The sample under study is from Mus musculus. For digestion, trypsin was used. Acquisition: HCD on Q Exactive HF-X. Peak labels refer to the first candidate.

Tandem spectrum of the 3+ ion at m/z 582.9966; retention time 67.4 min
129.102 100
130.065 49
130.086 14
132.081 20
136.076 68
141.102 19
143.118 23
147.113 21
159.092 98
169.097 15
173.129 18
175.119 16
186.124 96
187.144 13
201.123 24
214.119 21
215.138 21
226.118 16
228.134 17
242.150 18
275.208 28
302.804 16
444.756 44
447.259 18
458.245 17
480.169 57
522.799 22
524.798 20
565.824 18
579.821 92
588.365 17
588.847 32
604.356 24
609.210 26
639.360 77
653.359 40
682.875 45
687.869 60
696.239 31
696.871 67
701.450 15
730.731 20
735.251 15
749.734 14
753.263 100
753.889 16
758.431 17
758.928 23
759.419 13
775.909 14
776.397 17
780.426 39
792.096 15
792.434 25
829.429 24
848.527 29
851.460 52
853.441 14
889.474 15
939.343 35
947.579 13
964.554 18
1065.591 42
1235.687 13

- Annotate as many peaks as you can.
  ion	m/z
y1 +K	147.113
y2 +K	275.208
y4 +GD	447.259
y7 +GYI	780.426
y8 +A	851.460
y9 +I	964.554
y10 +T	1065.591
y12 +GI	1235.687
b2 +NV	214.119
y1-H2O	129.102
y1-NH3	130.086
y15-H2O²⁺	758.431
y15-NH3²⁺	758.928
b16-NH3²⁺	792.434
a2	186.124
int. GLG	228.134
int. IAG	242.150
imm. Y	136.076

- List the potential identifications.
  NVQGLGITIAGYIGDKK (confident, 99%)

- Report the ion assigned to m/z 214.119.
  m/z 214.119 is b2: the first 2 residues (NV), charge 1+.

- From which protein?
  Multiple PDZ domain protein (Mpdz, Q8VBX6), residues 384 to 400.